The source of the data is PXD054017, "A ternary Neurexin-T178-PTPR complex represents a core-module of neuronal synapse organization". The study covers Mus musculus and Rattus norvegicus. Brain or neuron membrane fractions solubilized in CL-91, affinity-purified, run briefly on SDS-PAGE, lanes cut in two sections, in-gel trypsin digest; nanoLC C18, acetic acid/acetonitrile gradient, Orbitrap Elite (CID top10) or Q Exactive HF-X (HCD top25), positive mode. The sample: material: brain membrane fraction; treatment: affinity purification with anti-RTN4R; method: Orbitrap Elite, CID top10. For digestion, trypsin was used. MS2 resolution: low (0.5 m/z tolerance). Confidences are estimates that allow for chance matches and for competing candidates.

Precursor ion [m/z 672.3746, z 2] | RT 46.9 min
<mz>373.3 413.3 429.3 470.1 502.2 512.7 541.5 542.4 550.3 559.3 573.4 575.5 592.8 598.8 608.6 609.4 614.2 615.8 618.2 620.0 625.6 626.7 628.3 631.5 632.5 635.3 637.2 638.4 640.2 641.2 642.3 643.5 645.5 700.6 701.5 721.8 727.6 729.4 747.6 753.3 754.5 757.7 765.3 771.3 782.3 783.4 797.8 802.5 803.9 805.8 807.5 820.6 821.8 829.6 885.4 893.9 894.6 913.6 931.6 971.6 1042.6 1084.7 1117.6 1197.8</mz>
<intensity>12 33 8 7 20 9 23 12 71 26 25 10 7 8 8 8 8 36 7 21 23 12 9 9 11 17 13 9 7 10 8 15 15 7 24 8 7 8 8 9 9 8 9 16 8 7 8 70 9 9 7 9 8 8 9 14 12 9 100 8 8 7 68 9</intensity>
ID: LLE(cam)ETQAELLK (90%)
Theoretical neutral mass: 1342.7344 Da | Error: +0.2 ppm | Backbone bonds with an ion: 9 of 10 | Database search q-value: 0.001
Interpreted peaks: 373.3 [y3] | 413.3 [b3] | 542.4 [b4] | 550.3 [y9-H2O++] | 559.3 [y9++] | 573.4 [y5] | 615.8 [y10++] | 701.5 [y6] | 753.3 [b6-H2O] | 771.3 [b6] | 802.5 [y7] | 913.6 [y8-H2O] | 931.6 [y8] | 971.6 [b8] | 1084.7 [b9] | 1117.6 [y9] | 1197.8 [b10]